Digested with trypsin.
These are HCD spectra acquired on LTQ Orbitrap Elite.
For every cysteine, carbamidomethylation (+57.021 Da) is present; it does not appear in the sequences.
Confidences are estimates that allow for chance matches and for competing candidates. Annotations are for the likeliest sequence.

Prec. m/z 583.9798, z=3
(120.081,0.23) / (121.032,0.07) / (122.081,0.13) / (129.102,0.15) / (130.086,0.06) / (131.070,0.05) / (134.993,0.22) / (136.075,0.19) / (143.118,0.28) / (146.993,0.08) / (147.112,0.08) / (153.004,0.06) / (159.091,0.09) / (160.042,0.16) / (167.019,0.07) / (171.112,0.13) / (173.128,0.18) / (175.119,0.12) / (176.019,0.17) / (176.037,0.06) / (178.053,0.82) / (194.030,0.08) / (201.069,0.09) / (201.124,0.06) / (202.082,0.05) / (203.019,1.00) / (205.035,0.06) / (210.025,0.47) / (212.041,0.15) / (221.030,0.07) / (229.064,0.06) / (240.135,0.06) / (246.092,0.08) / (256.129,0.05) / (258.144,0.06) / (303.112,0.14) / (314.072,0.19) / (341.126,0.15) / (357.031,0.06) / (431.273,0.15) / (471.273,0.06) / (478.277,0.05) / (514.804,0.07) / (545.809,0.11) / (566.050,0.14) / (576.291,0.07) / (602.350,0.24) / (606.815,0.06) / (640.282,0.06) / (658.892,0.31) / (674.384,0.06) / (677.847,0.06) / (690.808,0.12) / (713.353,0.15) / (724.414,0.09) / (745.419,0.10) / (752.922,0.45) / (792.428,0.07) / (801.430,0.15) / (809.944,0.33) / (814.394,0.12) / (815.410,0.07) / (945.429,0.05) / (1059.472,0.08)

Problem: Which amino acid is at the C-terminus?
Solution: Arginine, written R.

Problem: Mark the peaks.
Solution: 175.119 y1; 478.277 y4; 431.273 y7^2; 545.809 y9^2; 602.350 y10^2; 658.892 y11^2; 724.414 y12^2; 752.922 y13^2; 809.944 y14^2; 246.092 b2; 303.112 b3; 801.430 y14-17^2; 229.064 b2-17; 120.081 imm(F)

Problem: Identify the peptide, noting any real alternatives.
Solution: {"MNGMLLNDRKVFVGR": 0.99}

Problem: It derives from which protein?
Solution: Polyadenylate-binding protein 1 (Pabpc1, P29341), residues 158 to 172; it is shared, with other genes numbering 3.

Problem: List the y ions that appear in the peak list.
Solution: y1, y4, y7, y9, y10, y11, y12, y13 and y14.

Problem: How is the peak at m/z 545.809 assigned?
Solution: Peak at m/z 545.809, assigned y9^2: the last 9 residues (NDRKVFVGR), charge 2+.

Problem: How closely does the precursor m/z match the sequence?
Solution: By calculation the m/z is 583.9799, which means an error of -0.1 ppm.